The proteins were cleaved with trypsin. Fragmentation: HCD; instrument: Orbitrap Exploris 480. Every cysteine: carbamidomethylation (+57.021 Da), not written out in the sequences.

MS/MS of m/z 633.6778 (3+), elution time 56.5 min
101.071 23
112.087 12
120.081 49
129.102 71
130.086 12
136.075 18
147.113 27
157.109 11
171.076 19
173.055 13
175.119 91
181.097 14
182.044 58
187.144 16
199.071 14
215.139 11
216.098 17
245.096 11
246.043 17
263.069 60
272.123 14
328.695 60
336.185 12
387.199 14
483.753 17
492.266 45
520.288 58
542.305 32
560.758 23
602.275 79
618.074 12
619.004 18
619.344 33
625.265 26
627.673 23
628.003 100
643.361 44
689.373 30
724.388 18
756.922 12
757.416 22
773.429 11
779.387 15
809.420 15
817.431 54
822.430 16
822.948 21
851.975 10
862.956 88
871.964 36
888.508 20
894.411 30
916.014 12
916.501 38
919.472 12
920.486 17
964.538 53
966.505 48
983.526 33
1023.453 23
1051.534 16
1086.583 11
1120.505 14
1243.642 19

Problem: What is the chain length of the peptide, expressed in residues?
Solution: 17 residues.

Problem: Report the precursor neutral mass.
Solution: Subtract 1.00728 from the m/z and multiply the result by 3: 1898.012 Da.

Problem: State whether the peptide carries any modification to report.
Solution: No, there is none to report.

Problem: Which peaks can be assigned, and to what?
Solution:
  175.119 y1
  387.199 y3
  328.695 y5(2+)
  983.526 y8
  492.266 y8(2+)
  822.430 y15(2+)
  871.964 y16(2+)
  542.305 b6
  689.373 b7
  817.431 b8
  916.501 b9
  1243.642 b12
  756.922 b14(2+)
  862.956 b16(2+)
  157.109 y1-H2O
  966.505 y8-NH3
  483.753 y8-NH3(2+)
  120.081 b2-NH3(2+)
  336.185 b7-H2O(2+)
  888.508 a9
  627.673 prec-H2O(3+)
  628.003 prec-NH3(3+)
  101.071 imm(Q)
  112.087 imm(R-NH3)
  757.416 b14(2+) iso1

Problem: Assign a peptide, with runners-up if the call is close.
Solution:
1) RVGGATFQVPTEIRPDR 99%

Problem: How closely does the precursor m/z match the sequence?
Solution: Calculated m/z: 633.6780; error: -0.4 ppm.

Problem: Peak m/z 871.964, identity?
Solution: For m/z 871.964, the assignment is y16(2+): the last 16 residues (VGGATFQVPTEIRPDR), charge 2+.